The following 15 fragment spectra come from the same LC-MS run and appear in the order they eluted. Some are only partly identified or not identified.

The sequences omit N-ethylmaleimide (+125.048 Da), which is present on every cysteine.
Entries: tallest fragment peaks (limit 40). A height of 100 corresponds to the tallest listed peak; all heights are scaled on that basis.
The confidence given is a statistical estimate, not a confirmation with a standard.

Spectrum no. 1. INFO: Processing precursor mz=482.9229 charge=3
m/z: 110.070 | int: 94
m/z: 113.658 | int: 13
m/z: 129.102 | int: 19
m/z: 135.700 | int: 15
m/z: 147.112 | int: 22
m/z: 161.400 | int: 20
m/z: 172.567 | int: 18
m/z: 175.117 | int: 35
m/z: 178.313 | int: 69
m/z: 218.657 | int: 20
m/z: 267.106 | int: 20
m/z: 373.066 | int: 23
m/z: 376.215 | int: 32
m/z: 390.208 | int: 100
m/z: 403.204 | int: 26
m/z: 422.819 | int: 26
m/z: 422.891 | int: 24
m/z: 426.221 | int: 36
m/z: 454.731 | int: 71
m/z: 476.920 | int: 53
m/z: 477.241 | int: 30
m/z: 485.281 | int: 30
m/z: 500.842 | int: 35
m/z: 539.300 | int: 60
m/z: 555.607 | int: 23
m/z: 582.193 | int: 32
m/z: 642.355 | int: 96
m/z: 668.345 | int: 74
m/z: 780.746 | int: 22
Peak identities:
175.117,y_1 +R
426.221,y_3 +HN
539.300,y_4 +I
668.345,y_5 +E
403.204,y_6++ +H
642.355,b_6
390.208,b_7++ +H
454.731,b_8++ +E
476.920,prec-H2O+++
477.241,prec-NH3+++
267.106,internal HE
110.070,immonium H
Peptide: SREVGLHEIHNR - 90%
PTMs: none
Monoisotopic mass: 1445.7488 Da
Error: -1.3 ppm

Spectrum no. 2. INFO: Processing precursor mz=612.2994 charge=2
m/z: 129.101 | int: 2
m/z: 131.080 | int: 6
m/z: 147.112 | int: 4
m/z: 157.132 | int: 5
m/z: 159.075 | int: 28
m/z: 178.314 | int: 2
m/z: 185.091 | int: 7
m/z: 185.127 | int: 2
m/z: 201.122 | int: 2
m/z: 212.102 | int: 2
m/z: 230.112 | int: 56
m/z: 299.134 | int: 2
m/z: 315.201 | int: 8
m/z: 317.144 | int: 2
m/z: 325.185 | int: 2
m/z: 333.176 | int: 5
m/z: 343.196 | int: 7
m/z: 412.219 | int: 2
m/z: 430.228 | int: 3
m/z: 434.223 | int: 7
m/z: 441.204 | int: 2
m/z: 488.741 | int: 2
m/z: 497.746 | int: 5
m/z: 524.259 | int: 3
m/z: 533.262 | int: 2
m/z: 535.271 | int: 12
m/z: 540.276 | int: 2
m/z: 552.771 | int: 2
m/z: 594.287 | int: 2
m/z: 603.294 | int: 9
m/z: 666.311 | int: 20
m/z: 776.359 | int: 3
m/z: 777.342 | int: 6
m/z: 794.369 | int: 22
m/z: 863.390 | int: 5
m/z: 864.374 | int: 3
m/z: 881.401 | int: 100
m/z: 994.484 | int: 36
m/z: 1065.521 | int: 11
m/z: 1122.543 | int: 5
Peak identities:
147.112,y_1 +K
333.176,y_3 +GE
434.223,y_4 +T
535.271,y_5 +T
666.311,y_6 +M
794.369,y_7 +Q
881.401,y_8 +S
441.204,y_8++
994.484,y_9 +L
497.746,y_9++
1065.521,y_10 +A
533.262,y_10++
1122.543,y_11 +G
159.075,b_2 +TG
230.112,b_3 +A
343.196,b_4 +L
430.228,b_5 +S
129.101,y_1-H2O
776.359,y_7-H2O
777.342,y_7-NH3
863.390,y_8-H2O
864.374,y_8-NH3
488.741,y_9-H2O++
524.259,y_10-H2O++
552.771,y_11-H2O++
212.102,b_3-H2O
325.185,b_4-H2O
412.219,b_5-H2O
540.276,b_6-H2O
131.080,a_2
315.201,a_4
603.294,prec-H2O++
157.132,internal AL-CO
185.127,internal AL
201.122,internal LS
Peptide: TGALSQMTTGEK - 99%
PTMs: none
Monoisotopic mass: 1222.5864 Da
Error: -1.7 ppm

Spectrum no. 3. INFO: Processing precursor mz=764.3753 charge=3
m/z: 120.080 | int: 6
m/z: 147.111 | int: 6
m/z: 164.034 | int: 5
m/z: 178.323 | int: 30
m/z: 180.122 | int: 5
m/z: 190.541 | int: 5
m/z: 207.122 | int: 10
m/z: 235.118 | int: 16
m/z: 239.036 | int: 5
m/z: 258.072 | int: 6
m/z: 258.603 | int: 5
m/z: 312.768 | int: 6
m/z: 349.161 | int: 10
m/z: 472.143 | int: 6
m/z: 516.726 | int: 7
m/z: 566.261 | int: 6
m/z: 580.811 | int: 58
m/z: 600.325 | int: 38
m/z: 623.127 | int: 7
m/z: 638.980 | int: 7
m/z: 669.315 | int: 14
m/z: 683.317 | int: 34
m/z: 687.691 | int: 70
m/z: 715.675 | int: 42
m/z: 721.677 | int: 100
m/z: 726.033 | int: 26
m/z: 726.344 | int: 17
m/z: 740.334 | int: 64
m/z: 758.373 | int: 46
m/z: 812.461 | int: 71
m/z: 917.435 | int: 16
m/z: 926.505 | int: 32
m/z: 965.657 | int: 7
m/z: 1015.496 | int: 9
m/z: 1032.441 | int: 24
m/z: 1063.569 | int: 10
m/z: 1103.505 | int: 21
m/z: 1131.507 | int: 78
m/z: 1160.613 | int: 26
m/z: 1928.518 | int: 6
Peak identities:
147.111,y_1 +K
812.461,y_7
926.505,y_8 +N
1063.569,y_9 +H
1160.613,y_10 +P
580.811,y_10++
687.691,y_18+++
726.033,y_19+++ +D
1032.441,b_9
516.726,b_9++
1131.507,b_10 +V
566.261,b_10++
683.317,b_12++ +PH
740.334,b_13++ +N
917.435,b_16++ +PTR
1015.496,b_18++ +PV
1103.505,a_10
758.373,prec-H2O+++
207.122,internal PH-CO
235.118,internal PH
349.161,internal PHN
120.080,immonium F
Peptide: DDFDARPSQVPHNPTRPVDK - 90%
PTMs: none
Monoisotopic mass: 2290.1091 Da
Error: -2.2 ppm

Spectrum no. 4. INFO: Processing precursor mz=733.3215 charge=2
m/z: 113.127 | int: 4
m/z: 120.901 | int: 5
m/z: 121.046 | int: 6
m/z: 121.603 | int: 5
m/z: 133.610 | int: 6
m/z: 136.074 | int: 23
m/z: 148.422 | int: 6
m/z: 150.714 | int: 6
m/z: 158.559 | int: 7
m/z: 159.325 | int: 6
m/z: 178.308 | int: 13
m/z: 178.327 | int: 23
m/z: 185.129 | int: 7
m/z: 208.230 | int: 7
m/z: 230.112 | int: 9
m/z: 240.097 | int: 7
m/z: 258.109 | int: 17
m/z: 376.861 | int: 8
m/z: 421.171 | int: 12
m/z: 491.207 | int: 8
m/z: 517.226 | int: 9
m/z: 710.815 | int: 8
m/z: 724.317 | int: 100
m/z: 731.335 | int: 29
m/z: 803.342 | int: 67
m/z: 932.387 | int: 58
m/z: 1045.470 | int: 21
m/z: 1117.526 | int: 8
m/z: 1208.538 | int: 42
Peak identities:
803.342,y_7
932.387,y_8 +E
1045.470,y_9 +L
1208.538,y_10 +Y
258.109,b_2 +QE
421.171,b_3 +Y
240.097,b_2-H2O
517.226,b_4-NH3
230.112,a_2
724.317,prec-H2O++
136.074,immonium Y
Peptide: QEYLEAGSNACR - 90%
PTMs: only the fixed ones
Monoisotopic mass: 1464.6303 Da
Error: -1.3 ppm

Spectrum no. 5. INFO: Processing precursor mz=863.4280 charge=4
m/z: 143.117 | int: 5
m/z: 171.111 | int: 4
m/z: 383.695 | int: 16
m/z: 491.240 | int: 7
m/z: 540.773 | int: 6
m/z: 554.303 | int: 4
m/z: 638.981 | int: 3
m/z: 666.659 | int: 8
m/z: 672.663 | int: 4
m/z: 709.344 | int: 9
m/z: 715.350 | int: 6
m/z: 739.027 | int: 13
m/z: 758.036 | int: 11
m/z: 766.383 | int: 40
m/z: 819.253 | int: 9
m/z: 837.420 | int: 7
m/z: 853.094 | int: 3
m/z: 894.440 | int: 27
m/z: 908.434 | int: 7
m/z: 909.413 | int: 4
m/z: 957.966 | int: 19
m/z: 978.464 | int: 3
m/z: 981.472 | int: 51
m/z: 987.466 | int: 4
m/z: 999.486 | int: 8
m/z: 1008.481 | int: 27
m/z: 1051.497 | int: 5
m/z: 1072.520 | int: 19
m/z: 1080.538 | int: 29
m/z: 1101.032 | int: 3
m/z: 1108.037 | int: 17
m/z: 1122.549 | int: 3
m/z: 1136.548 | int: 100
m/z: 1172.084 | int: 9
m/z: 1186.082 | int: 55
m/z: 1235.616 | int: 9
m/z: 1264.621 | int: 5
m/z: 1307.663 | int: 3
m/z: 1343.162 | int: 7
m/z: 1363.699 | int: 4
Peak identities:
554.303,y_4
766.383,y_6 +PD
383.695,y_6++
837.420,y_7 +A
894.440,y_8 +G
981.472,y_9 +S
491.240,y_9++
1080.538,y_10 +V
540.773,y_10++
1307.663,y_13 +AGV
171.111,b_2 +AV
1008.481,b_10
908.434,b_18++
957.966,b_19++ +V
638.981,b_19+++
672.663,b_20+++ +T
1072.520,b_21++ +Q
715.350,b_21+++
1108.037,b_22++ +A
739.027,b_22+++
1136.548,b_23++ +G
758.036,b_23+++
1186.082,b_24++ +V
1235.616,b_25++ +V
853.094,b_26+++ +S
1343.162,b_28++ +GA
999.486,b_20-H2O++
143.117,a_2
Peptide: AVEAEGQSHVPAERPEGAVTQAGVVSGAPDELHR - 90%
PTMs: none
Monoisotopic mass: 3449.6924 Da
Error: -2.7 ppm

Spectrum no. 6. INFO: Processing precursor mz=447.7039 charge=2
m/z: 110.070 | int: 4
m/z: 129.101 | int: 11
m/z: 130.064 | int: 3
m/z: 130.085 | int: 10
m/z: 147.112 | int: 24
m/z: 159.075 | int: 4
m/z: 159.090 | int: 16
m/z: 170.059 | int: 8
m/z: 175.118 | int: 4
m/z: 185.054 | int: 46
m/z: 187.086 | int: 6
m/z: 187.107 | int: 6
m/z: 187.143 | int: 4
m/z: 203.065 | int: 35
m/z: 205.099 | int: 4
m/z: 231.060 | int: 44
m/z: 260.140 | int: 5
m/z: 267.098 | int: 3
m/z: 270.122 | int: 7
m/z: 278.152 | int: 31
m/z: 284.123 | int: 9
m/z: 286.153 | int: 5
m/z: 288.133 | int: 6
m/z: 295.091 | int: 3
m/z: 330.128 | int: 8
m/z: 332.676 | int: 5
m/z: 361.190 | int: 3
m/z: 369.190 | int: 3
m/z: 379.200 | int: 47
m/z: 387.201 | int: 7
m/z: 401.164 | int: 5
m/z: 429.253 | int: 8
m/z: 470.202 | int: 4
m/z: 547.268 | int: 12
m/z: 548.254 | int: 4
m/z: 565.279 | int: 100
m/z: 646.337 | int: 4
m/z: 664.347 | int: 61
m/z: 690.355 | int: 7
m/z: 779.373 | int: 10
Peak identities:
147.112,y_1 +K
278.152,y_2 +M
379.200,y_3 +T
565.279,y_4 +W
664.347,y_5 +V
332.676,y_5++
779.373,y_6 +D
231.060,b_2 +DD
330.128,b_3 +V
129.101,y_1-H2O
130.085,y_1-NH3
260.140,y_2-H2O
361.190,y_3-H2O
547.268,y_4-H2O
548.254,y_4-NH3
646.337,y_5-H2O
203.065,a_2
270.122,internal WT-H2O
286.153,internal VW
288.133,internal WT
369.190,internal VWT-H2O
387.201,internal VWT
159.090,immonium W
Peptide: DDVWTMK - 99%
PTMs: none
Monoisotopic mass: 893.3953 Da
Error: -2.3 ppm

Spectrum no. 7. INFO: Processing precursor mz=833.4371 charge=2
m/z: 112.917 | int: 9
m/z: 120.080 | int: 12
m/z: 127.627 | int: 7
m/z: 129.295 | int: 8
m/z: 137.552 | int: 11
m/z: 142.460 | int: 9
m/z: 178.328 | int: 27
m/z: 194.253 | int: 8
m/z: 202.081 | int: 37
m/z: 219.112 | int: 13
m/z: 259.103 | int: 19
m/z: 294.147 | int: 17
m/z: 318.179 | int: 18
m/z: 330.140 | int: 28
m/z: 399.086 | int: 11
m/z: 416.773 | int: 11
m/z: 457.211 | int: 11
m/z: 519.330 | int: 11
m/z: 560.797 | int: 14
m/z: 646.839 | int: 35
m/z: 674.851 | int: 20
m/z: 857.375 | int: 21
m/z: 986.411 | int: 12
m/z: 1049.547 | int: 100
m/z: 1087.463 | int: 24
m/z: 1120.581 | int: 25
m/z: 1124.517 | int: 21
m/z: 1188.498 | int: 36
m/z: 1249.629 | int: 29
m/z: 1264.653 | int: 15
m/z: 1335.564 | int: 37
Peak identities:
1049.547,y_10
1120.581,y_11 +A
560.797,y_11++
1249.629,y_12 +E
674.851,y_13++ +V
219.112,b_2 +FA
318.179,b_3 +V
120.080,immonium F
Peptide: FAVVEAPSPSHALANR - 90%
PTMs: none
Monoisotopic mass: 1664.8635 Da
Error: -2.3 ppm

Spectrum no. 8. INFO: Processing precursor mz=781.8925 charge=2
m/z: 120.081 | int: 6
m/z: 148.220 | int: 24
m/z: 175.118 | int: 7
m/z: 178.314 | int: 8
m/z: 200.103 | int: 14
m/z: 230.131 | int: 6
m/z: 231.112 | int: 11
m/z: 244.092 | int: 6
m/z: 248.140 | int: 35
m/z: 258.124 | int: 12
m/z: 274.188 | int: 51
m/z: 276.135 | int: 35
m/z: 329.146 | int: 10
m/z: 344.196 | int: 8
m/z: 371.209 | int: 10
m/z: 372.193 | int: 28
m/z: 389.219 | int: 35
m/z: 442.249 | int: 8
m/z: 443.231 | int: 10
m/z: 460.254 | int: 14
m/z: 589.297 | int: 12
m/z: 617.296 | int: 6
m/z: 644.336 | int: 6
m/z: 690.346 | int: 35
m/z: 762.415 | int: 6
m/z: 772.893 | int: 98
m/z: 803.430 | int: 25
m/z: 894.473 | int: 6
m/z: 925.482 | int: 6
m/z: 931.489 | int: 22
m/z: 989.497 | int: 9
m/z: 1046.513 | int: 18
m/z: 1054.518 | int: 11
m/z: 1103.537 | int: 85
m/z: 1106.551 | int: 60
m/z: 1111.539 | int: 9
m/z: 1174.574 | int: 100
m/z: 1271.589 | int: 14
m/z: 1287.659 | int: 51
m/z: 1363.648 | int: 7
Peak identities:
175.118,y_1 +R
274.188,y_2 +V
589.297,y_5 +EAD
690.346,y_6 +T
803.430,y_7 +L
931.489,y_8 +Q
1046.513,y_9 +D
1287.659,y_12 +IAG
644.336,y_12++
276.135,b_2 +QF
389.219,b_3 +I
460.254,b_4 +A
1103.537,b_10
1174.574,b_11 +A
258.124,b_2-H2O
371.209,b_3-H2O
372.193,b_3-NH3
442.249,b_4-H2O
443.231,b_4-NH3
1271.589,b_12-H2O
248.140,a_2
772.893,prec-H2O++
244.092,internal DQ
120.081,immonium F
Peptide: QFIAGDQLTEADVR - 99%
PTMs: none
Monoisotopic mass: 1561.7736 Da
Error: -2.0 ppm
Another precursor seems to contribute: AQEQPDSFDVTLGR [z=2] - b_2 200.103, b_3 329.146, y_8 894.473, y_10 1106.551, y_12 1363.648

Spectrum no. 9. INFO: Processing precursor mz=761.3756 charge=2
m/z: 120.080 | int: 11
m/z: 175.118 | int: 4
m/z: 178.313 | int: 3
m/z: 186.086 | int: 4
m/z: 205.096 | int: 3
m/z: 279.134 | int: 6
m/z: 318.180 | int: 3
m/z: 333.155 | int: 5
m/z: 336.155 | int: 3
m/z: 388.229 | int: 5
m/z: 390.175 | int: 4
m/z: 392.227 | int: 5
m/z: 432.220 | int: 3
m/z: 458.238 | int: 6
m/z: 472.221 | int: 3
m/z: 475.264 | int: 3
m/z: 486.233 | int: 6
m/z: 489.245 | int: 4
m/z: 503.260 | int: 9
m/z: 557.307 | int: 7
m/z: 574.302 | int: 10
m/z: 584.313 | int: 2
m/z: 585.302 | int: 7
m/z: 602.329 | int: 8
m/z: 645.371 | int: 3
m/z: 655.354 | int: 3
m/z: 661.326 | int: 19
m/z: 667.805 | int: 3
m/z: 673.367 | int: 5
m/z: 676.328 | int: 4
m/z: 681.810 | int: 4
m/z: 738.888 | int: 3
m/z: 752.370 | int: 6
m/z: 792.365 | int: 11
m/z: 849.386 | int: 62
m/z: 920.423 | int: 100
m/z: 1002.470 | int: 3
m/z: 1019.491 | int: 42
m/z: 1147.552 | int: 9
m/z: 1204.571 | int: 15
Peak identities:
175.118,y_1 +R
388.229,y_4 +AAA
661.326,y_7 +SGE
792.365,y_8 +M
849.386,y_9 +G
920.423,y_10 +A
1019.491,y_11 +V
1147.552,y_12 +Q
1204.571,y_13 +G
676.328,y_14++ +F
318.180,b_3 +LGF
503.260,b_5 +GQ
602.329,b_6 +V
673.367,b_7 +A
1002.470,y_11-NH3
667.805,y_14-NH3++
486.233,b_5-NH3
584.313,b_6-H2O
585.302,b_6-NH3
655.354,b_7-H2O
475.264,a_5
645.371,a_7
752.370,prec-H2O++
186.086,internal GQ
205.096,internal GF
333.155,internal FGQ
390.175,internal GFGQ
432.220,internal FGQV
120.080,immonium F
Peptide: LGFGQVAGMSGEAAAR - 99%
PTMs: none
Monoisotopic mass: 1520.7406 Da
Error: -2.6 ppm

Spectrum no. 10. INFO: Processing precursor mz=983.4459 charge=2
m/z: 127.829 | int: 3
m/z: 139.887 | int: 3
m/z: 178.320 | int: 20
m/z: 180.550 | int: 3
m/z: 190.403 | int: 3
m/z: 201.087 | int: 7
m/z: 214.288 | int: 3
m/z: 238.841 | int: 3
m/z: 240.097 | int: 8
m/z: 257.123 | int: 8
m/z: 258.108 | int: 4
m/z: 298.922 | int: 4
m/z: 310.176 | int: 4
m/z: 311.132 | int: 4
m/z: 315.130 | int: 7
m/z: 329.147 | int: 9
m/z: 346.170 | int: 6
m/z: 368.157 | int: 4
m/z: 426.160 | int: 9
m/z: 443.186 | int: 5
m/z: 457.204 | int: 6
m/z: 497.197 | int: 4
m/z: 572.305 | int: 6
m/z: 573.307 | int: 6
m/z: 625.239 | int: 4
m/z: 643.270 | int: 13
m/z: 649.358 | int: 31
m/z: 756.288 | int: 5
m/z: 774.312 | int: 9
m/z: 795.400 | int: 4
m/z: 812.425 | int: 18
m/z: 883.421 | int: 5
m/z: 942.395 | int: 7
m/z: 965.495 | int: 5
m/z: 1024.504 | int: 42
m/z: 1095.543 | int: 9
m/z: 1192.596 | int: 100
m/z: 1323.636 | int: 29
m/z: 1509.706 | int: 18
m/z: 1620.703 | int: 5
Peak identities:
310.176,y_2 +YK
649.358,y_5 +PEL
812.425,y_6 +Y
1024.504,y_8 +PD
1095.543,y_9 +A
1192.596,y_10 +P
1323.636,y_11 +M
1509.706,y_13 +GE
883.421,y_15++ +QQ
201.087,b_2 +AE
329.147,b_3 +Q
457.204,b_4 +Q
643.270,b_6 +GE
774.312,b_7 +M
942.395,b_9 +PA
795.400,y_6-NH3
311.132,b_3-H2O
497.197,b_5-NH3
756.288,b_7-H2O
240.097,internal EQ-H2O
257.123,internal QQ
258.108,internal EQ
315.130,internal QGE
Peptide: AEQQGEMPAPDYPELYK - 99%
PTMs: none
Monoisotopic mass: 1964.8826 Da
Error: -2.7 ppm

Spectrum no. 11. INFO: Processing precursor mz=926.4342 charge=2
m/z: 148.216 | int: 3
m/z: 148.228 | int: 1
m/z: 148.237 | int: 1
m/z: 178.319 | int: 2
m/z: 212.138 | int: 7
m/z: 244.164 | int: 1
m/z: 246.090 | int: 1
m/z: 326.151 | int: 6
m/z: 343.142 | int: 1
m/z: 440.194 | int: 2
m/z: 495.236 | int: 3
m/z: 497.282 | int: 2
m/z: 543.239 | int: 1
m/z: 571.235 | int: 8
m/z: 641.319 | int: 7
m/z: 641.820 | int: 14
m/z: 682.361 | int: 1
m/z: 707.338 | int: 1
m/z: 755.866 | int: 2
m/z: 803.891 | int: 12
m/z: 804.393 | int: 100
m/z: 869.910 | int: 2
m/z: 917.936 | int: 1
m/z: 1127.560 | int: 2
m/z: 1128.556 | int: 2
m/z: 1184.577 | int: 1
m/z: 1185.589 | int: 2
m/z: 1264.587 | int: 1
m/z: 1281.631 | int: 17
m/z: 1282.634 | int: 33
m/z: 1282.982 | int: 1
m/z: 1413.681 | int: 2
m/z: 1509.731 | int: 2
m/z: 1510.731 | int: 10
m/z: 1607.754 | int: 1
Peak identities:
497.282,y_5
682.361,y_7 +NA
1127.560,y_11
1184.577,y_12 +G
1281.631,y_13 +P
641.319,y_13++
1509.731,y_15 +PM
803.891,y_16++ +P
246.090,b_3 +GGM
343.142,b_4 +P
440.194,b_5 +P
571.235,b_6 +M
543.239,a_6
326.151,internal MPP
1128.556,y_11 iso1
Peptide: GGMPPMPGPSNFNAPAGPR - 90%
PTMs: none
Monoisotopic mass: 1850.8556 Da
Error: -1.0 ppm

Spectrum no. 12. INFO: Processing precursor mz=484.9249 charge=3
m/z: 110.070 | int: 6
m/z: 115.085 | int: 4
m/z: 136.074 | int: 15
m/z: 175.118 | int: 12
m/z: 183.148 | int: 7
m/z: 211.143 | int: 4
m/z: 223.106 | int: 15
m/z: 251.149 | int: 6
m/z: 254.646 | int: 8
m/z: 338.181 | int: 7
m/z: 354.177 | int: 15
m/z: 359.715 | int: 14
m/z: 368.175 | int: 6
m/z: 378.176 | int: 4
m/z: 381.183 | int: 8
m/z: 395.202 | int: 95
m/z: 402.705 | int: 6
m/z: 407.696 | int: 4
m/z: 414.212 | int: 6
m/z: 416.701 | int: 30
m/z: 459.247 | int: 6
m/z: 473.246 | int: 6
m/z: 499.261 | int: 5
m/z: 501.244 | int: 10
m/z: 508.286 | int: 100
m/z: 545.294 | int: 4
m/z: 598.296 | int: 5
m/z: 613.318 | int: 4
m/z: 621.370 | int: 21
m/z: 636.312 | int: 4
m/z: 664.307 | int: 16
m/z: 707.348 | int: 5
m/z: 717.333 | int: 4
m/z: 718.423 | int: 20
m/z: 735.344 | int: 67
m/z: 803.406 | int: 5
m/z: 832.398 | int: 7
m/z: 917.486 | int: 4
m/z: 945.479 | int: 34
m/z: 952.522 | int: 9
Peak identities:
175.118,y_1 +R
338.181,y_2 +Y
395.202,y_3 +G
508.286,y_4 +L
254.646,y_4++
621.370,y_5 +L
718.423,y_6 +P
359.715,y_6++
952.522,y_8 +YA
545.294,y_9++ +H
501.244,b_4
664.307,b_5 +Y
735.344,b_6 +A
368.175,b_6++
832.398,b_7 +P
416.701,b_7++
945.479,b_8 +L
473.246,b_8++
378.176,y_3-NH3
717.333,b_6-H2O
407.696,b_7-H2O++
223.106,a_2
636.312,a_5
707.348,a_6
917.486,a_8
183.148,internal PL-CO
211.143,internal PL
251.149,internal LH
414.212,internal YLH
110.070,immonium H
136.074,immonium Y
Peptide: SYLHYAPLLGYR - 99%
PTMs: none
Monoisotopic mass: 1451.7561 Da
Error: -2.2 ppm

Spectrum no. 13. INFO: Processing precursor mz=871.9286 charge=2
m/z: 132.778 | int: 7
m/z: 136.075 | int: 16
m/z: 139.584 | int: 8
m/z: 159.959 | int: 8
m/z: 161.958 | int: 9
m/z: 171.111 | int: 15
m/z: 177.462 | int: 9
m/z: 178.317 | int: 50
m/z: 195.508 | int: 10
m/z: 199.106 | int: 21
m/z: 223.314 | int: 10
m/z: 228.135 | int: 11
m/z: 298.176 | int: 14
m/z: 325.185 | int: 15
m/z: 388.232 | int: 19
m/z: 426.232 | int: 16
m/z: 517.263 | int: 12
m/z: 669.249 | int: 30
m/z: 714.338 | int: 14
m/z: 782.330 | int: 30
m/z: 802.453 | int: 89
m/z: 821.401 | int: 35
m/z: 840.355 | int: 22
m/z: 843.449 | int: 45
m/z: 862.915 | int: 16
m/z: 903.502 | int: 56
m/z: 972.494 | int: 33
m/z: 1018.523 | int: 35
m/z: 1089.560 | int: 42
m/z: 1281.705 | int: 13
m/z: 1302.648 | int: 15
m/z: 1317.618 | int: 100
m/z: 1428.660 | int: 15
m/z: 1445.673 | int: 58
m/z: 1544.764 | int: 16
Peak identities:
388.232,y_3 +VNR
802.453,y_7
903.502,y_8 +T
1018.523,y_9 +D
1089.560,y_10 +A
1317.618,y_11 +C
1445.673,y_12 +Q
1544.764,y_13 +V
821.401,y_14++ +P
199.106,b_2 +TP
298.176,b_3 +V
426.232,b_4 +Q
840.355,b_7 +CAD
1428.660,y_12-NH3
714.338,y_12-H2O++
171.111,a_2
862.915,prec-H2O++
228.135,internal VQ
325.185,internal PVQ
Peptide: TPVQCADTPGFIVNR - 99%
PTMs: only the fixed ones
Monoisotopic mass: 1741.8458 Da
Error: -1.8 ppm

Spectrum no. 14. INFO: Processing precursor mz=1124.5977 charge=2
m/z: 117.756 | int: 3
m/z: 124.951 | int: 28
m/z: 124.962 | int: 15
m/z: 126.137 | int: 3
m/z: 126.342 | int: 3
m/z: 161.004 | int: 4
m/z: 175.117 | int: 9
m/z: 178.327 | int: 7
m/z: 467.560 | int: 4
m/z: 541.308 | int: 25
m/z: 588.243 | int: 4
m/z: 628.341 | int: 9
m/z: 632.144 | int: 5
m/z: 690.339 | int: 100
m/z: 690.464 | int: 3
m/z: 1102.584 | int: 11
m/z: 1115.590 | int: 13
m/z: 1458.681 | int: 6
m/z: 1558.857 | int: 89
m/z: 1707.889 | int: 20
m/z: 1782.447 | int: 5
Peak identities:
175.117,y_1 +R
690.339,y_6
1707.889,y_16
541.308,b_5
1558.857,b_15
1115.590,prec-H2O++
Peptide: RAAIEPPQLPASVLDPTSTER - 60% or anything else - 40%

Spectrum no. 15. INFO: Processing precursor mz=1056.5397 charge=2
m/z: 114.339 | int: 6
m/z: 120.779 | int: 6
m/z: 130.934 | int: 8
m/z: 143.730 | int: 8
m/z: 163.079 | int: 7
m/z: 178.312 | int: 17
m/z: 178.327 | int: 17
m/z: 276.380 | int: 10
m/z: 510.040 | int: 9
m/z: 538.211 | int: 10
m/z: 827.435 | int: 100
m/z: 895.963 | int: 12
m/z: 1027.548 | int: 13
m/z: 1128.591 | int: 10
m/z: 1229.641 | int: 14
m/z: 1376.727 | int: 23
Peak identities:
827.435,y_9
1027.548,y_11 +SI
1128.591,y_12 +T
1229.641,y_13 +T
1376.727,y_14 +F
895.963,y_18++
Peptide: SYAPGFIFTTSIPPSTAAGAR - 90%
PTMs: none
Monoisotopic mass: 2111.0688 Da
Error: -1.8 ppm

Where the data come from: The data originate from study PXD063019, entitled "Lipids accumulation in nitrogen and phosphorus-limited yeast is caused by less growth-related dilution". The study covers Yarrowia lipolytica and Rhodotorula toruloides. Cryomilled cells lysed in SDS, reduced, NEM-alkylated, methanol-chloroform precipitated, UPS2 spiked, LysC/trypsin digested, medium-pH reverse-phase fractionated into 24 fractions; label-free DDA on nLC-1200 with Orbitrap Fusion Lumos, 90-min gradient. The sample: strain: IFO0880; material: cells; method: label-free data-dependent acquisition, Orbitrap Fusion Lumos. Digestion was done with trypsin. The peptide ions were fragmented by HCD.